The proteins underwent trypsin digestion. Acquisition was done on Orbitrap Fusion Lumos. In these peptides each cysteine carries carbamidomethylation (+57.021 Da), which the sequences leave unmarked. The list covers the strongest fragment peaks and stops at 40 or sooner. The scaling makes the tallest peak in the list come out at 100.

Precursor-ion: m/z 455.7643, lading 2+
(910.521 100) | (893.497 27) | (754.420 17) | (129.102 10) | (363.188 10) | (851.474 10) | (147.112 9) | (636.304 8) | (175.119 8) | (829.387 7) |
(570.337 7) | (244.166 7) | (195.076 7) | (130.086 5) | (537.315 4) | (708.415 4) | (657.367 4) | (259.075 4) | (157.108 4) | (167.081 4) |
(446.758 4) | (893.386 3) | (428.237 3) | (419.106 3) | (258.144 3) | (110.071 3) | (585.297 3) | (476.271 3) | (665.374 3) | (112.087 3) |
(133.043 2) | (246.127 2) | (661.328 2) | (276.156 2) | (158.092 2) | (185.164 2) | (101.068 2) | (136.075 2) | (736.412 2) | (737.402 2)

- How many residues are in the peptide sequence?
  Number of residues: 8.

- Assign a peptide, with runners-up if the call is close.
  RPSPVQAR - confident

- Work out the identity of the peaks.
  immonium R-NH3 = 112.087; y1-H2O = 157.108; y1-NH3 = 158.092; y1 = 175.119; parent-H2O++ = 446.758; b5 = 537.315; y5 = 570.337; y6 = 657.367; b6 = 665.374; a7 = 708.415; b7 = 736.412; y7-NH3 = 737.402; y7 = 754.420; parent = 910.521

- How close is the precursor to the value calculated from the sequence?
  The m/z calculates to 455.7645, so the error is -0.4 ppm.

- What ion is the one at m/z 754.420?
  m/z: 754.420 | Ion: y7 | Description: the last 7 residues (PSPVQAR), charge 1+

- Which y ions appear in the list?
  y1, y5, y6 and y7.

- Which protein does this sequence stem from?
  Uncharacterized protein (g.33576, A0A1B6GL70, Cuerna arida), residues 416 to 423.